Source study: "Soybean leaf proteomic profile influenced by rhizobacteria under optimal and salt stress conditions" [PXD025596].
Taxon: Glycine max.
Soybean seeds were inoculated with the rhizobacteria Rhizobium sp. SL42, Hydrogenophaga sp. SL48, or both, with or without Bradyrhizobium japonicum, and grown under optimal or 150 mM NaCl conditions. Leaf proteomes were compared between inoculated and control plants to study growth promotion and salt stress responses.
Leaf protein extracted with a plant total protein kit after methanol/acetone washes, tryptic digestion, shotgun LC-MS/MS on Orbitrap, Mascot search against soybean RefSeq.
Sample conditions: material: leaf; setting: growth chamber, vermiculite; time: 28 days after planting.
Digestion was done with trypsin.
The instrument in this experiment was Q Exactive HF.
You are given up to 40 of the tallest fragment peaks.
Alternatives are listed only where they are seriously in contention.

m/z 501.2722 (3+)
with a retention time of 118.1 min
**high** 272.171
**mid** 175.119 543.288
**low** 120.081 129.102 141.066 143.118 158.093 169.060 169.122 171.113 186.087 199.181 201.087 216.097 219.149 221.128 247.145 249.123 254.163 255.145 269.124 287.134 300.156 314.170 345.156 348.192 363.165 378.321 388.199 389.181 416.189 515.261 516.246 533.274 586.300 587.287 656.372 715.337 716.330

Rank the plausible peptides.
ANTFVAEILGVDPR
Confidence: 0.99
Other contenders: nothing close

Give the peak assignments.
imm F at 120.081, VA-CO internal at 143.118, a2 at 158.093, b2-NH3 at 169.060, VA internal at 171.113, y1 at 175.119, b2 at 186.087, AE internal at 201.087, NT internal at 216.097, FV-CO internal at 219.149, TF-CO internal at 221.128, FV internal at 247.145, TF internal at 249.123, y2-H2O at 254.163, y2-NH3 at 255.145, b3-H2O at 269.124, y2 at 272.171, b3 at 287.134, VAE internal at 300.156, AEI internal at 314.170, NTF-H2O internal at 345.156, TFV internal at 348.192, NTF internal at 363.165, b4-H2O at 416.189, b5-H2O at 515.261, b5-NH3 at 516.246, b5 at 533.274, y5 at 543.288, b6-H2O at 586.300, b6-NH3 at 587.287, y6 at 656.372, b7-H2O at 715.337, b7-NH3 at 716.330

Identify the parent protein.
Malate dehydrogenase (GLYMA_08G063800, I1KQU5), residues 197 to 210 (other genes whose proteins hold it: 2).

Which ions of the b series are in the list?
b2, b3 and b5.

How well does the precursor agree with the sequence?
Calculation gives m/z 501.2718, hence an error of +0.8 ppm.

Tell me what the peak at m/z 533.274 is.
Assignment for m/z 533.274: b5, i.e. the first 5 residues (ANTFV), charge 1+.